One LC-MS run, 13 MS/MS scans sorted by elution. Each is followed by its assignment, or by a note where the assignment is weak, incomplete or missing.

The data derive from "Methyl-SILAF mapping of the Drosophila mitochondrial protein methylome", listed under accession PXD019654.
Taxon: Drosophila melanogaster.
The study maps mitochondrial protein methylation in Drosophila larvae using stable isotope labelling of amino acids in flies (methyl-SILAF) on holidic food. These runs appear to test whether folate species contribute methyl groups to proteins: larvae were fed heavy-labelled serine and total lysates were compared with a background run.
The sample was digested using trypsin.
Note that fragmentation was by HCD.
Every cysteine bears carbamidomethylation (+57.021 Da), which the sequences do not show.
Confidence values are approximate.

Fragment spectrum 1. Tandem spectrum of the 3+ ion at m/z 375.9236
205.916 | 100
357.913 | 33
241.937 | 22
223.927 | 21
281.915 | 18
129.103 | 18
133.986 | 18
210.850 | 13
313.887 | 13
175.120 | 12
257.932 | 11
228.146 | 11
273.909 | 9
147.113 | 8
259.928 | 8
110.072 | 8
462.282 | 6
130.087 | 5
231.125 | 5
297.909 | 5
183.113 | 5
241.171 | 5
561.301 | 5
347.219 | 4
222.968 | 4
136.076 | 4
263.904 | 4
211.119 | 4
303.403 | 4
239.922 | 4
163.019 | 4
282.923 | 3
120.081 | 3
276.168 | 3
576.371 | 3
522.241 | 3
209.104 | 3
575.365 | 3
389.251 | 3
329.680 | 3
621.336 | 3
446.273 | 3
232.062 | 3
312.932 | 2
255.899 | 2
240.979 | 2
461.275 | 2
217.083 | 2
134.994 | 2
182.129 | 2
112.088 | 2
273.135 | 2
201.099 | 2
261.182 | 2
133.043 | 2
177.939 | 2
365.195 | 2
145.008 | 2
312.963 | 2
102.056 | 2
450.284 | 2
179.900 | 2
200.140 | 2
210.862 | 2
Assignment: none found

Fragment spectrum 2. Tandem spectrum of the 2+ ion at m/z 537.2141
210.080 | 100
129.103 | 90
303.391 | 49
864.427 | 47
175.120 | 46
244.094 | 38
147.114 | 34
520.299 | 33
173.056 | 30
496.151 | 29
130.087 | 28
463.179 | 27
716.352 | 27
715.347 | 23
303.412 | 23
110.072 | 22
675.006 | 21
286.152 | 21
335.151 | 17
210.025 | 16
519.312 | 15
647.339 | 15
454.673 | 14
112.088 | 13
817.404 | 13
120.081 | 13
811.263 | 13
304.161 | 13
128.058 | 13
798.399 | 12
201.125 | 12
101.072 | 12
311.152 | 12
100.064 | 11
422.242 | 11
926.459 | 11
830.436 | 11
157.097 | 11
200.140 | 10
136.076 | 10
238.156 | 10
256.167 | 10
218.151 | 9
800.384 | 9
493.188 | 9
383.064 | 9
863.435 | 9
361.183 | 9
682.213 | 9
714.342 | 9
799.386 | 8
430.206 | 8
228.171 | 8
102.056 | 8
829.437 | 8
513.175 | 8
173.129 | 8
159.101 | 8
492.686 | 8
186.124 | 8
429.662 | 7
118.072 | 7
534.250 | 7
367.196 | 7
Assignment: no confident match

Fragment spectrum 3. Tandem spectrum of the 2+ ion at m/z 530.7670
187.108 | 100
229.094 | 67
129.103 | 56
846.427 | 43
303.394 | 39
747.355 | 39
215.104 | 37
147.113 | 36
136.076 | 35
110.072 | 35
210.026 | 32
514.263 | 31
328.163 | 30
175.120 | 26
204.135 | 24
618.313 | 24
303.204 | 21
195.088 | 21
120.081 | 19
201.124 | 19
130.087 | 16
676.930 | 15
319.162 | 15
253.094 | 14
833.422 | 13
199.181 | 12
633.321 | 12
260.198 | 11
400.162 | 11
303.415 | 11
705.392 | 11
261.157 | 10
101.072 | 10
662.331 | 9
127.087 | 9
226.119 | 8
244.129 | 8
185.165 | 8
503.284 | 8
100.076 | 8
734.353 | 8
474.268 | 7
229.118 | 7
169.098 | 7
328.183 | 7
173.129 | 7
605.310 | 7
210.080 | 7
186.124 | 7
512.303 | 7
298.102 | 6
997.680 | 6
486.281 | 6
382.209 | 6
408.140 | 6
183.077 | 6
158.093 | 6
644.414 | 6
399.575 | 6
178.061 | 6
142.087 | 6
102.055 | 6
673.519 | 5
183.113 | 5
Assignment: DVVEDENLK - highly likely, 90%
Molecular formula: C44H73N11O19
Bond coverage: 6 of 8
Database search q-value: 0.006
Interpreted peaks:
187.108 | 100 a2
229.094 | 67 ?
129.103 | 56 y1-H2O
846.427 | 43 y7
303.394 | 39 ?
747.355 | 39 y6
215.104 | 37 b2
147.113 | 36 y1
136.076 | 35 ?
110.072 | 35 ?
210.026 | 32 ?
514.263 | 31 ?
328.163 | 30 ?
175.120 | 26 ?
204.135 | 24 ?
618.313 | 24 y5
303.204 | 21 ?
195.088 | 21 ?
120.081 | 19 ?
201.124 | 19 ?
130.087 | 16 y1-NH3
676.930 | 15 ?
319.162 | 15 ?
253.094 | 14 ?
833.422 | 13 ?
199.181 | 12 ?
633.321 | 12 ?
260.198 | 11 y2
400.162 | 11 ?
303.415 | 11 ?
705.392 | 11 ?
261.157 | 10 ?
101.072 | 10 ?
662.331 | 9 ?
127.087 | 9 ?
226.119 | 8 ?
244.129 | 8 ?
185.165 | 8 ?
503.284 | 8 y4
100.076 | 8 ?
734.353 | 8 ?
474.268 | 7 ?
229.118 | 7 ?
169.098 | 7 ?
328.183 | 7 ?
173.129 | 7 ?
605.310 | 7 ?
210.080 | 7 ?
186.124 | 7 ?
512.303 | 7 ?
298.102 | 6 ?
997.680 | 6 ?
486.281 | 6 ?
382.209 | 6 ?
408.140 | 6 ?
183.077 | 6 ?
158.093 | 6 ?
644.414 | 6 ?
399.575 | 6 ?
178.061 | 6 ?
142.087 | 6 ?
102.055 | 6 Imm-E
673.519 | 5 ?
183.113 | 5 ?

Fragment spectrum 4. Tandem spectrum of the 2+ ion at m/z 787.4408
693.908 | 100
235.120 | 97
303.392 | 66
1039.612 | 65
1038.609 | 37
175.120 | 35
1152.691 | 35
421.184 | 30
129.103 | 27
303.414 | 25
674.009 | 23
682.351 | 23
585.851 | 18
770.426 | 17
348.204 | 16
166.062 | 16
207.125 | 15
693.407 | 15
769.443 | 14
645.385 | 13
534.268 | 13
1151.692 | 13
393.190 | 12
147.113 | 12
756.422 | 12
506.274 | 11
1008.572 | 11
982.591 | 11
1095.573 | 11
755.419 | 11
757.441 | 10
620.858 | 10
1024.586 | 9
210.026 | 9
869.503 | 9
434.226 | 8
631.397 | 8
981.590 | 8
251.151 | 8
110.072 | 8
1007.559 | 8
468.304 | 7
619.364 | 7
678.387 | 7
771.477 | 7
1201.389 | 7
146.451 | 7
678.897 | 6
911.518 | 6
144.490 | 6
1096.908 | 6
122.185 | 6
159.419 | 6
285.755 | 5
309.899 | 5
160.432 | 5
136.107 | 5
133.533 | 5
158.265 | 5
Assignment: no confident match

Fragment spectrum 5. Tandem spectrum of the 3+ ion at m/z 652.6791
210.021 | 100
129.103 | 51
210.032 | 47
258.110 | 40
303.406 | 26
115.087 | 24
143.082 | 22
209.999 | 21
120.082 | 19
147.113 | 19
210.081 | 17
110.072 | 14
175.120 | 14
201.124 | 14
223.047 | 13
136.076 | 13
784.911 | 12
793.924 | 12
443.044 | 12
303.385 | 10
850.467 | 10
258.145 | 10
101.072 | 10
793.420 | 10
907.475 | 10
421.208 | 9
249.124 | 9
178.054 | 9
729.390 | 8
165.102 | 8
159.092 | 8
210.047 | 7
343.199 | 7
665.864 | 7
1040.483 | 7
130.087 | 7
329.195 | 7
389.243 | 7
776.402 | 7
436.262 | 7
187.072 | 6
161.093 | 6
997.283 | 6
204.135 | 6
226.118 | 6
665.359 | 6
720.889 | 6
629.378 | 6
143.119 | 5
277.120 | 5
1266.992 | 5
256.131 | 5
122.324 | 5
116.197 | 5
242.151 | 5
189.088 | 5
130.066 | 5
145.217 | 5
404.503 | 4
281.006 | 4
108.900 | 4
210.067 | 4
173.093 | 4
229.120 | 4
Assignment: AADLQQLQNGRKEDLEK - highly likely, 90%
Molecular formula: C81H138N26O30
Bond coverage: 7 of 16
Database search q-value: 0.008
Interpreted peaks:
210.021 | 100 ?
129.103 | 51 y1-H2O
210.032 | 47 ?
258.110 | 40 b3
303.406 | 26 ?
115.087 | 24 a2
143.082 | 22 b2
209.999 | 21 ?
120.082 | 19 ?
147.113 | 19 y1
210.081 | 17 ?
110.072 | 14 ?
175.120 | 14 ?
201.124 | 14 ?
223.047 | 13 ?
136.076 | 13 ?
784.911 | 12 y13-NH3++
793.924 | 12 y13++ iso1
443.044 | 12 ?
303.385 | 10 ?
850.467 | 10 ?
258.145 | 10 y2-H2O
101.072 | 10 Imm-Q
793.420 | 10 y13++
907.475 | 10 y15++
421.208 | 9 ?
249.124 | 9 ?
178.054 | 9 ?
729.390 | 8 y12++
165.102 | 8 ?
159.092 | 8 ?
210.047 | 7 ?
343.199 | 7 ?
665.864 | 7 y11++ iso1
1040.483 | 7 ?
130.087 | 7 y1-NH3
329.195 | 7 ?
389.243 | 7 y3
776.402 | 7 ?
436.262 | 7 ?
187.072 | 6 ?
161.093 | 6 ?
997.283 | 6 ?
204.135 | 6 ?
226.118 | 6 ?
665.359 | 6 y11++
720.889 | 6 ?
629.378 | 6 ?
143.119 | 5 ?
277.120 | 5 ?
1266.992 | 5 ?
256.131 | 5 ?
122.324 | 5 ?
116.197 | 5 ?
242.151 | 5 ?
189.088 | 5 ?
130.066 | 5 y2-NH3++
145.217 | 5 ?
404.503 | 4 ?
281.006 | 4 ?
108.900 | 4 ?
210.067 | 4 ?
173.093 | 4 ?
229.120 | 4 ?

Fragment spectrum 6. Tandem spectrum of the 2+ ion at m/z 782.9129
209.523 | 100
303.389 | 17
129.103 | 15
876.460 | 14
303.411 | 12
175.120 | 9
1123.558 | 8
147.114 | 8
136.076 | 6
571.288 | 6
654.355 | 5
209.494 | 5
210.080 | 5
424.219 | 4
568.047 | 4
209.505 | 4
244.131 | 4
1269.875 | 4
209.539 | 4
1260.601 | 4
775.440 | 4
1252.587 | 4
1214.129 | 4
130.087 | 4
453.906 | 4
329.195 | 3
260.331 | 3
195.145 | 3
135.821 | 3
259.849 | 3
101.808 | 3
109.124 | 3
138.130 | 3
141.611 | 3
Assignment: KALETTNHVFNYK - highly likely, 90%
Molecular formula: C71H109N19O21
Bond coverage: 5 of 12
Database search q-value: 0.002
Interpreted peaks:
209.523 | 100 ?
303.389 | 17 ?
129.103 | 15 y1-H2O
876.460 | 14 ?
303.411 | 12 ?
175.120 | 9 ?
1123.558 | 8 y9
147.114 | 8 y1
136.076 | 6 Imm-Y
571.288 | 6 y4
654.355 | 5 ?
209.494 | 5 ?
210.080 | 5 ?
424.219 | 4 y3
568.047 | 4 ?
209.505 | 4 ?
244.131 | 4 ?
1269.875 | 4 ?
209.539 | 4 ?
1260.601 | 4 ?
775.440 | 4 ?
1252.587 | 4 y10
1214.129 | 4 ?
130.087 | 4 y1-NH3
453.906 | 4 ?
329.195 | 3 ?
260.331 | 3 ?
195.145 | 3 ?
135.821 | 3 ?
259.849 | 3 ?
101.808 | 3 ?
109.124 | 3 ?
138.130 | 3 ?
141.611 | 3 ?

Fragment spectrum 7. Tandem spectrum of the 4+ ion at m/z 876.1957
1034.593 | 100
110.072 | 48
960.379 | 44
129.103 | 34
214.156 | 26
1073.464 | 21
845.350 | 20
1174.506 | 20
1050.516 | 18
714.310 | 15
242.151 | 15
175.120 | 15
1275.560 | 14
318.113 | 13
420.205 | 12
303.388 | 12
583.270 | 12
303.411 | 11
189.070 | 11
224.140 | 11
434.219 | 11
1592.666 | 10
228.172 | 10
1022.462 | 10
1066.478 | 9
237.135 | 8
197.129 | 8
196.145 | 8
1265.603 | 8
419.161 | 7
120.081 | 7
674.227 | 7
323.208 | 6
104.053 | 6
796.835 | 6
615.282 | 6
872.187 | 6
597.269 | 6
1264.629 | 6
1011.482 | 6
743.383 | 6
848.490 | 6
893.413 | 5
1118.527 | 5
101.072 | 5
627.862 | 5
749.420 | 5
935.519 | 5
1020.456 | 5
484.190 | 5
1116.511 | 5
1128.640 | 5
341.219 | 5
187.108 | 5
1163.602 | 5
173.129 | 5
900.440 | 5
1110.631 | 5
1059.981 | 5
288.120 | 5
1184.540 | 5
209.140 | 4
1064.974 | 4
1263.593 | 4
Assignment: none found

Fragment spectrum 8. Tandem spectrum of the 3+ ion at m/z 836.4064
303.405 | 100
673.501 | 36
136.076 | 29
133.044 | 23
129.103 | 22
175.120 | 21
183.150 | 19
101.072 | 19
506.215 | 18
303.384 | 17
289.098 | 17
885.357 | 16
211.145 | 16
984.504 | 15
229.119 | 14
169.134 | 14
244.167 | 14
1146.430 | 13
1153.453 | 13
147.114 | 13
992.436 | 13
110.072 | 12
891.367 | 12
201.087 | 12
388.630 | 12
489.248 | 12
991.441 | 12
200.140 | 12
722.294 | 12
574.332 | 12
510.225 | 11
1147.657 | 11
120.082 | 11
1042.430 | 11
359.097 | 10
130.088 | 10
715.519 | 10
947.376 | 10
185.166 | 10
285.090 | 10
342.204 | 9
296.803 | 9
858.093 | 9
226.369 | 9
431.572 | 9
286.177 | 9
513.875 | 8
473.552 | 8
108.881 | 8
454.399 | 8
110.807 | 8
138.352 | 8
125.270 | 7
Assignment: no confident match

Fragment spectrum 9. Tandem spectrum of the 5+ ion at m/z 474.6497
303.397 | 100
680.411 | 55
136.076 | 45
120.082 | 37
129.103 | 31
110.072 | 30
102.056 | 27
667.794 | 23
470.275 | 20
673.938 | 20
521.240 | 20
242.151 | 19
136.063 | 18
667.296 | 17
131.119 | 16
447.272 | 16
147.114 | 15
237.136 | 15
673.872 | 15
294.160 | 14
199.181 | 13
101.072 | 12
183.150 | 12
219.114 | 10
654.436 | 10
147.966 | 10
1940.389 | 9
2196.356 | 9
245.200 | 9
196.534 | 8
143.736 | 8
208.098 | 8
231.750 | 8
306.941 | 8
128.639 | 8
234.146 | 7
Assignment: no confident match

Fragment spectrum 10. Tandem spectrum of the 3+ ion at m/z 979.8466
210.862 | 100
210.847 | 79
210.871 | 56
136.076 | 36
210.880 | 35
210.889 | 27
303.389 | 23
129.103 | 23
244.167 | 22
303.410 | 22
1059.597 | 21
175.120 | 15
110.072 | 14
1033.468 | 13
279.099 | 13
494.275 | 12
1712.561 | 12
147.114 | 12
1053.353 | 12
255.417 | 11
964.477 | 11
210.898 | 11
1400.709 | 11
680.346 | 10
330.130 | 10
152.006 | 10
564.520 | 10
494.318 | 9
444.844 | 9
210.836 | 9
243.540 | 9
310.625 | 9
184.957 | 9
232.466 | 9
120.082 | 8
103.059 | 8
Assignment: not identified

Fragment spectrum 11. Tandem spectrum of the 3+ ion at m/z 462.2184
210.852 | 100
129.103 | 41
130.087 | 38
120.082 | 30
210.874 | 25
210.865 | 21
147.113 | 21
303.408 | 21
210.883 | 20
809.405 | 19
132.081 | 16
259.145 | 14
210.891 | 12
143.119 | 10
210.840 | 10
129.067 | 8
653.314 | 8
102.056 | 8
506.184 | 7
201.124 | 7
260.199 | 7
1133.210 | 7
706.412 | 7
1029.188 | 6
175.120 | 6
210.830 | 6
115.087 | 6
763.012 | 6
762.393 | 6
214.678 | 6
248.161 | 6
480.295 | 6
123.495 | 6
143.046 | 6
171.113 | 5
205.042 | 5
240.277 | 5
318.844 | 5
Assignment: unidentified

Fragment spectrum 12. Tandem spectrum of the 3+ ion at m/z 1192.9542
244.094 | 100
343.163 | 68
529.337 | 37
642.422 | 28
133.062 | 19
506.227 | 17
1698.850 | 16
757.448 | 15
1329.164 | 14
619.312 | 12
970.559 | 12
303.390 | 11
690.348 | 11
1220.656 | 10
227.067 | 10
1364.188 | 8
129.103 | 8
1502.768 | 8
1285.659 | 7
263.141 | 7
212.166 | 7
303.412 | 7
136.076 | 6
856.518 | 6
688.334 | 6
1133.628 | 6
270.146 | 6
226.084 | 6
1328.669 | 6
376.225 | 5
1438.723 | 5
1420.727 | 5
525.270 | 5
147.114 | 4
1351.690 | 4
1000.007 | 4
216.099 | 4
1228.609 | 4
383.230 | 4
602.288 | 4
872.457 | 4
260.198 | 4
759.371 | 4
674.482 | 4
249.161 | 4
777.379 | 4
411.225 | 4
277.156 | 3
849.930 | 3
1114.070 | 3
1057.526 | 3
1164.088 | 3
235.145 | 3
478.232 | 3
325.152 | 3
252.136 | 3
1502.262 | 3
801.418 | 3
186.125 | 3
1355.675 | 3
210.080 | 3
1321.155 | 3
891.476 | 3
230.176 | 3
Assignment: unidentified

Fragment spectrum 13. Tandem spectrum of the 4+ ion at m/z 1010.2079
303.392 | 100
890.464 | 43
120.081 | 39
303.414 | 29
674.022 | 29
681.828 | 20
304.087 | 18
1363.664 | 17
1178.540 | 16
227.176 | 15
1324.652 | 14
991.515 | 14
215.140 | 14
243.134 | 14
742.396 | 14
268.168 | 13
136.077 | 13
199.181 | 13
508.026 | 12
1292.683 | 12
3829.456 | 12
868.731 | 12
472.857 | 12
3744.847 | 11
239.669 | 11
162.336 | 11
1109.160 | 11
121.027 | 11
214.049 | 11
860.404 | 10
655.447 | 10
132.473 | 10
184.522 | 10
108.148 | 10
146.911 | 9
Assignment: unidentified